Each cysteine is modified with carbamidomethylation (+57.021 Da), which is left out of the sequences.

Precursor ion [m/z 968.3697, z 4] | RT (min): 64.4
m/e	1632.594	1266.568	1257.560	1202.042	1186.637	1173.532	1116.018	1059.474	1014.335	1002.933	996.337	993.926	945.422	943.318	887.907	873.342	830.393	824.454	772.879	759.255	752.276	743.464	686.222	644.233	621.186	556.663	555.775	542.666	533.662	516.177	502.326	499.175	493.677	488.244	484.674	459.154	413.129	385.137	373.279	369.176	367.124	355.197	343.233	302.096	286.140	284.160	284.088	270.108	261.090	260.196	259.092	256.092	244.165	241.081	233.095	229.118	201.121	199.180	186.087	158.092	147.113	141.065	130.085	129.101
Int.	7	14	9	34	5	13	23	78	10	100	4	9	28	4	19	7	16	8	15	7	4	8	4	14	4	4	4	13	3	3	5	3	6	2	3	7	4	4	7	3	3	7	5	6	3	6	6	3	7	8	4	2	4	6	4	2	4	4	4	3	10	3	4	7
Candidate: MES[+79.9663]EGGADDS[+79.9663]AEEGDLLDDDDNEDRGDDQLELIK, 99%
Calculated monoisotopic mass: 3869.4507 Da; Cleavages seen: 17 of 33; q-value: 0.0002; Precursor neutral mass: 3869.450 Da; Residues whose order the peaks leave open: M1-E2, S3-E12, N22-D24, R25-D28, Q29-L30
Fragment matches: 129.101 is y1-H2O, 130.085 is y1-NH3, 147.113 is y1, 186.087 is int(GGA), 201.121 is int(DL-CO), 229.118 is int(DL), 233.095 is a2, 241.081 is int(EE-H2O), 259.092 is int(EE), 260.196 is y2, 261.090 is b2, 286.140 is int(GDL), 302.096 is int(ADD), 373.279 is y3, 459.154 is b4-H3PO4, 502.326 is y4, 516.177 is b5-H3PO4, 644.233 is b7-H3PO4, 743.464 is y6, 759.255 is b8-H3PO4, 772.879 is y13 2+, 830.393 is y14 2+, 887.907 is y15 2+, 945.422 is y16 2+, 993.926 is y17-H2O 2+, 1002.933 is y17 2+, 1059.474 is y18 2+, 1116.018 is y19 2+, 1173.532 is y20 2+, 1186.637 is y10, 1202.042 is y21 2+, 1257.560 is y22-H2O 2+, 1266.568 is y22 2+

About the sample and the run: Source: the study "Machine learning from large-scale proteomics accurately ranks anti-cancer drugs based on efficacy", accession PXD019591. Sample source (organism): Homo sapiens. Experimental condition: material: cancer cell line. Proteolytic enzyme: trypsin. The data come from Q Exactive Plus.